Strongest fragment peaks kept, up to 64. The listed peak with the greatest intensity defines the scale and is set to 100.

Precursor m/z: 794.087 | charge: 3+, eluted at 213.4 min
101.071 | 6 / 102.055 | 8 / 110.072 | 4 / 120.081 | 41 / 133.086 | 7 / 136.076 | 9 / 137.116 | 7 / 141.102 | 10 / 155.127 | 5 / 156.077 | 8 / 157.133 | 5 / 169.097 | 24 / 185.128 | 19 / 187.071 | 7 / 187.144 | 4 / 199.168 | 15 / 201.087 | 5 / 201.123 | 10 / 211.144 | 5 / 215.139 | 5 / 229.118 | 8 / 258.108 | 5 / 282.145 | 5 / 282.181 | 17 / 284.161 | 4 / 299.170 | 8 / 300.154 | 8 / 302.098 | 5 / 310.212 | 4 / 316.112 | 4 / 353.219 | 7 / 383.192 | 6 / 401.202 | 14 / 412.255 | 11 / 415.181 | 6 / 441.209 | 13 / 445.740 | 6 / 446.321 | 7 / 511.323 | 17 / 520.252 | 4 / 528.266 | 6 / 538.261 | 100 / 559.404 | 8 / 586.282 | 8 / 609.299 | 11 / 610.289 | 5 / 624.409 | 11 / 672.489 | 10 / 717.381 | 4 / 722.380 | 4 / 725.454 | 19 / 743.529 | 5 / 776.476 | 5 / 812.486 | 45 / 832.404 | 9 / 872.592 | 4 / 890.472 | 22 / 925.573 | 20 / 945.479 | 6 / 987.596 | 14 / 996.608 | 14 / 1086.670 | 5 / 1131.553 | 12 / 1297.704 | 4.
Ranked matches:
1. TSQSSILDLADIFVPALAPPSTH, strong
From protein: Epsin-3 (EPN3, Q9H201)
Position in protein: 295-317
Observed mass: 2379.239 Da
Identified fragments: 156.077 (y1), 441.209 (y4), 538.261 (y5), 609.299 (y6), 722.380 (y7), 890.472 (y9), 445.740 (y9 2+), 717.381 (b7), 832.404 (b8), 945.479 (b9), 1131.553 (b11), 520.252 (y5-H2O), 586.282 (b6-H2O), 282.145 (internal PPS), 282.181 (internal PAL), 300.154 (internal DLA), 353.219 (internal PALA), 383.192 (internal PPST), 415.181 (internal DLAD), 101.071 (imm. Q), 110.072 (imm. H), 120.081 (imm. F)

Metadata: Sample species: Homo sapiens. Fragmented by HCD.